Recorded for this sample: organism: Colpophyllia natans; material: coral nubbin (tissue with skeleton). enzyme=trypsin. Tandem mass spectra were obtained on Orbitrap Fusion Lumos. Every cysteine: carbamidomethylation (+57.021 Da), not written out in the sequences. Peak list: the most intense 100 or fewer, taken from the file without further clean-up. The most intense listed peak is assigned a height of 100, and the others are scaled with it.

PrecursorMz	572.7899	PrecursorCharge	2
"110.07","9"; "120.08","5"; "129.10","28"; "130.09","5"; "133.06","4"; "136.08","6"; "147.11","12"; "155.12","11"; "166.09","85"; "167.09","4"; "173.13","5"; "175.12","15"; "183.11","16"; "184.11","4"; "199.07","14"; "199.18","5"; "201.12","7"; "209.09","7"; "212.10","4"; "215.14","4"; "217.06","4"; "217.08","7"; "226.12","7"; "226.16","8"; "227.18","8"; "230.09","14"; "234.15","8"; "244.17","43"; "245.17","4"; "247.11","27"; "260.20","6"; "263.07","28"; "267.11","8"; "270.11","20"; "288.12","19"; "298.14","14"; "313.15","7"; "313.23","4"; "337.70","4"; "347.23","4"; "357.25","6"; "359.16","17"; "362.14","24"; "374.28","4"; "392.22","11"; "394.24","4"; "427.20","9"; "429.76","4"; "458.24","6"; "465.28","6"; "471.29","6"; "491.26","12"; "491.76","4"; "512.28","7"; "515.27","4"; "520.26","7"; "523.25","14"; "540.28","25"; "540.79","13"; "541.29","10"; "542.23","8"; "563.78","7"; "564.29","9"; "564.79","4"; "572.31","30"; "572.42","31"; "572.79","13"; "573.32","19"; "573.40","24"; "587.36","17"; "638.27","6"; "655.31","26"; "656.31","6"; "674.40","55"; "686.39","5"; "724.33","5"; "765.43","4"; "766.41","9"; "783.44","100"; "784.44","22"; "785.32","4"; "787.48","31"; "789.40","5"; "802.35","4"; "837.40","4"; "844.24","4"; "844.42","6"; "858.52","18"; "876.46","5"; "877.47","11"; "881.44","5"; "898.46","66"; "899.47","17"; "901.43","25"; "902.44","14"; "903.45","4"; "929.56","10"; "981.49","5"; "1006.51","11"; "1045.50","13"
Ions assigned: [(129.10, "y1-H2O"), (130.09, "y1-NH3"), (147.11, "y1"), (183.11, "b2-CH4SO"), (226.16, "y2-H2O"), (244.17, "y2"), (245.17, "y2 iso1"), (247.11, "b2"), (298.14, "b3-CH4SO"), (313.15, "internal PNT"), (357.25, "y3"), (362.14, "b3"), (392.22, "y7^2"), (427.20, "internal PNTN"), (471.29, "y4"), (491.26, "y9-CH4SO^2"), (491.76, "y9-CH4SO^2 iso1"), (523.25, "y9^2"), (540.28, "internal PNTNL"), (540.79, "precursor-CH4SO^2"), (541.29, "precursor-CH4SO^2 iso1"), (563.78, "precursor-H2O^2"), (572.79, "precursor^2"), (686.39, "y6"), (724.33, "b7-CH4SO"), (765.43, "y7-H2O"), (766.41, "y7-NH3"), (783.44, "y7"), (784.44, "y7 iso1"), (881.44, "y8-NH3"), (898.46, "y8"), (899.47, "y8 iso1"), (1045.50, "y9")]
Suggested sequence: VM(ox)DPNTNLPK
Confidence: 0.99
Next best: none
PTMs: oxidation on M2
Chemical formula: C48H81N13O17S
Matched intensity: 42%
Bonds covered: 8 of 9
Observed mass: 1143.565 Da
Order taken from the database: N5-T6
Probably mixed in: DTAALSGGGLKR [z=2] - y1 175.12, b2 217.08, b3 288.12, b4 359.16, y6 587.36, y7 674.40, y8 787.48, y9 858.52, y10 929.56